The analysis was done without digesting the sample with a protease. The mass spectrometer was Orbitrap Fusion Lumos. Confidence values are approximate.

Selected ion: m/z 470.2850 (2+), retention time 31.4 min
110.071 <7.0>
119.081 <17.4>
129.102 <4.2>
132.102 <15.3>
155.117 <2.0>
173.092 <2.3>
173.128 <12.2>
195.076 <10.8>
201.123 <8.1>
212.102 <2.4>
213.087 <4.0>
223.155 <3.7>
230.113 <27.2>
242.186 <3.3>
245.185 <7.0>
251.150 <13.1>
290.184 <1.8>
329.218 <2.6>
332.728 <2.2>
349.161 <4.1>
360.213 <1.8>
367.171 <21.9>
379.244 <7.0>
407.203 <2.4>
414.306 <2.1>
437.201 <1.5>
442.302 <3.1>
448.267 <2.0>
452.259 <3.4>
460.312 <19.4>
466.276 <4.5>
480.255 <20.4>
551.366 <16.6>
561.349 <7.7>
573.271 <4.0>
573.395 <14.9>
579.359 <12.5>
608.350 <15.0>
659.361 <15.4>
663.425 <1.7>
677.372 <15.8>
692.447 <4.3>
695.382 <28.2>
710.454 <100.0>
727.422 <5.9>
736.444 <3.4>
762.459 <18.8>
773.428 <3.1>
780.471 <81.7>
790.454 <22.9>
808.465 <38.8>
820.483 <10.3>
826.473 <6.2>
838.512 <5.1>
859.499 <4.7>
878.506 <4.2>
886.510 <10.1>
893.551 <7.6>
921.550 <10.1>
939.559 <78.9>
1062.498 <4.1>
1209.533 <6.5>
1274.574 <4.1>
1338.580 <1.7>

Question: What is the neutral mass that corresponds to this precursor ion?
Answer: 938.555 Da, which is the difference m/z − 1.00728 multiplied by 2.

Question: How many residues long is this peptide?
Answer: 8 amino acid residues.

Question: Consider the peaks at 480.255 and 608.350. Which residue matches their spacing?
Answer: The interval measures 128.095 and matches lysine (K), residue mass 128.095.

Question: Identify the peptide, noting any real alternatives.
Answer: TQHLKSIL
ID confidence: firm, 99%
Other candidates: -

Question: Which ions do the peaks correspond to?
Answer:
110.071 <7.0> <imm(H)>
119.081 <17.4> <unassigned>
129.102 <4.2> <unassigned>
132.102 <15.3> <y1>
155.117 <2.0> <unassigned>
173.092 <2.3> <unassigned>
173.128 <12.2> <internal SI-CO>
195.076 <10.8> <unassigned>
201.123 <8.1> <internal SI>
212.102 <2.4> <b2-H2O>
213.087 <4.0> <b2-NH3>
223.155 <3.7> <internal HL-CO>
230.113 <27.2> <b2>
242.186 <3.3> <internal LK>
245.185 <7.0> <y2>
251.150 <13.1> <internal HL>
290.184 <1.8> <unassigned>
329.218 <2.6> <internal LKS>
332.728 <2.2> <unassigned>
349.161 <4.1> <b3-H2O>
360.213 <1.8> <unassigned>
367.171 <21.9> <b3>
379.244 <7.0> <internal HLK>
407.203 <2.4> <unassigned>
414.306 <2.1> <unassigned>
437.201 <1.5> <unassigned>
442.302 <3.1> <y4-H2O>
448.267 <2.0> <unassigned>
452.259 <3.4> <a4>
460.312 <19.4> <y4>
466.276 <4.5> <internal HLKS>
480.255 <20.4> <b4>
551.366 <16.6> <unassigned>
561.349 <7.7> <unassigned>
573.271 <4.0> <unassigned>
573.395 <14.9> <y5>
579.359 <12.5> <unassigned>
608.350 <15.0> <b5>
659.361 <15.4> <unassigned>
663.425 <1.7> <unassigned>
677.372 <15.8> <b6-H2O>
692.447 <4.3> <y6-H2O>
695.382 <28.2> <b6>
710.454 <100.0> <y6>
727.422 <5.9> <unassigned>
736.444 <3.4> <unassigned>
762.459 <18.8> <unassigned>
773.428 <3.1> <unassigned>
780.471 <81.7> <a7>
790.454 <22.9> <b7-H2O>
808.465 <38.8> <b7>
820.483 <10.3> <unassigned>
826.473 <6.2> <unassigned>
838.512 <5.1> <y7>
859.499 <4.7> <unassigned>
878.506 <4.2> <unassigned>
886.510 <10.1> <unassigned>
893.551 <7.6> <unassigned>
921.550 <10.1> <unassigned>
939.559 <78.9> <precursor>
1062.498 <4.1> <unassigned>
1209.533 <6.5> <unassigned>
1274.574 <4.1> <unassigned>
1338.580 <1.7> <unassigned>

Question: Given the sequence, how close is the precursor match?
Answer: Compared with the calculated m/z (470.2847), the error amounts to +0.6 ppm.

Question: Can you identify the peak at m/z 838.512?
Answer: The peak at m/z 838.512 comes from y7, that is, the last 7 residues (QHLKSIL), charge 1+.